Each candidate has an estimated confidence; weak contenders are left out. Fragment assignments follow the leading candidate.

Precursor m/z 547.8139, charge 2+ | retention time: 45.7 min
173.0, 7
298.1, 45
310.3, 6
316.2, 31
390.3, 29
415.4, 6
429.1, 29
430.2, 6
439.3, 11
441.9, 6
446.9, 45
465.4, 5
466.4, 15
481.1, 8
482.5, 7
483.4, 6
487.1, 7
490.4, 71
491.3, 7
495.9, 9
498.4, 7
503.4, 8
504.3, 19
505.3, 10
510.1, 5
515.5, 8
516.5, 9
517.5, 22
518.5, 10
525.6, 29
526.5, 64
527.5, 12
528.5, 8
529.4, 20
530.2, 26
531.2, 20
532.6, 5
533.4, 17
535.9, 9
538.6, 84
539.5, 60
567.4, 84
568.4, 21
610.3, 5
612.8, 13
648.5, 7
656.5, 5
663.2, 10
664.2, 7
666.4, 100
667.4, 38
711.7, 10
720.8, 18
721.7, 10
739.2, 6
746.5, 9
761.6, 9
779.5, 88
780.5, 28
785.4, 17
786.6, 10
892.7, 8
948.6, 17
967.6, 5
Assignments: 298.1 [b3-H2O+] | 310.3 [y2+] | 316.2 [b3+] | 390.3 [y6++] | 446.9 [y7++] | 466.4 [y3+] | 490.4 [y8++] | 538.6 [precursor-H2O++] | 567.4 [y4+] | 568.4 [y4+ M+1] | 648.5 [y5-H2O+] | 666.4 [y5+] | 667.4 [y5+ M+1] | 779.5 [y6+] | 780.5 [y6+ M+1] | 785.4 [b7+] | 786.6 [b7+ M+1] | 892.7 [y7+] | 948.6 [b8+]
Top candidate: DSILVTRYK 0.99
Modifications: none; Calculated mass: 1093.6132 Da; Mass error: +0.1 ppm; Intensity explained: 56%; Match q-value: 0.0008; Protein: Nucleotide-binding protein YvcJ (yvcJ, O06973); Protein positions: 101-109; Species: Bacillus subtilis; Order not fixed by the main ion series: none

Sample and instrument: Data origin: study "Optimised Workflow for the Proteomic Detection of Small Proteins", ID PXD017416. In terms of species, the sample is from Bacillus subtilis subsp. subtilis str. 168. Conditions of this sample: strain: 168 trp+; material: cells; extract: Lys-C digest; method: LTQ Orbitrap Elite, CID. Fragmentation: CID. Fragments were measured at unit resolution, so match them within 0.5 m/z.